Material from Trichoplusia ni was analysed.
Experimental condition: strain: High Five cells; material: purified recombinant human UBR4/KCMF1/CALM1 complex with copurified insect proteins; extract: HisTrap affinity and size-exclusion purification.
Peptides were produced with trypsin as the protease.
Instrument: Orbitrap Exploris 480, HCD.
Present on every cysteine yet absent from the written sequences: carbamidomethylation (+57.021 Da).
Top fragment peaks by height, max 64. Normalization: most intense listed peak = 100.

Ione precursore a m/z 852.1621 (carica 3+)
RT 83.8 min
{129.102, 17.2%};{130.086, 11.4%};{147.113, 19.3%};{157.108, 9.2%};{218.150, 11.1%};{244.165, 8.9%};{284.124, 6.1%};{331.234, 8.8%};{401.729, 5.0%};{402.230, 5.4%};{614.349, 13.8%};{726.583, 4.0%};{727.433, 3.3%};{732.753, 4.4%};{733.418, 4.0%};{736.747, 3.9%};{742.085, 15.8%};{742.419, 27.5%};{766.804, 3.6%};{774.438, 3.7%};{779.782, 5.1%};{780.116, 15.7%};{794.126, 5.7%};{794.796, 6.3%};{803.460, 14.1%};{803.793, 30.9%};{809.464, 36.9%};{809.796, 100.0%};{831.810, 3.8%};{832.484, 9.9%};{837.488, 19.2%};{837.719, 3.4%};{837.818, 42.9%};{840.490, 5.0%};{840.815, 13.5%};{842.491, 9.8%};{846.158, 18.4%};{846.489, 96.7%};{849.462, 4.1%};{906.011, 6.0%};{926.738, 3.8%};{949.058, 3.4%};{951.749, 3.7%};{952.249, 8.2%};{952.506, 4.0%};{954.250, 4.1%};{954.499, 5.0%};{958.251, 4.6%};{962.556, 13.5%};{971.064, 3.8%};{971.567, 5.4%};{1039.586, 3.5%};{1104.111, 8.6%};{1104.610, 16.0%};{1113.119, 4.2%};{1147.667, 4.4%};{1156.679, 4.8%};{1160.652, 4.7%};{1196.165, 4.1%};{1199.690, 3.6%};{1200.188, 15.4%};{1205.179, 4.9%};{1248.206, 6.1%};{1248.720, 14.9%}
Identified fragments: y1-H2O+ = 129.102 | y1-NH3+ = 130.086 | y1+ = 147.113 | y2+ = 218.150 | PGE internal = 284.124 | y3+ = 331.234 | b7++ = 401.729 | y6+ = 614.349 | y7+ = 727.433 | precursor-H2O+++ = 846.158 | precursor-NH3+++ = 846.489 | b15-NH3++ = 849.462 | b16-NH3++ = 906.011 | b17-NH3++ = 962.556 | b17++ = 971.064 | b17++ isotope = 971.567 | b19-NH3++ = 1039.586 | b20-NH3++ = 1104.111 | b20-NH3++ isotope = 1104.610 | b21-NH3++ = 1160.652 | b22-NH3++ = 1196.165 | y22++ = 1199.690
Top hit: RSTITSREVQTSVRLLLPGELAK
Chance of being right: 0.90
Not ruled out: nothing close
Modified residues: none; Chemical formula: C110H196N34O35; Calculated monoisotopic mass: 2553.4602 Da; Error: +1.7 ppm; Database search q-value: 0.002; Source protein: Histone H2B (LOC113507804, A0A7E5X2B8); Location: 85-107; Taxon: Trichoplusia ni; Precursor neutral mass: 2553.464 Da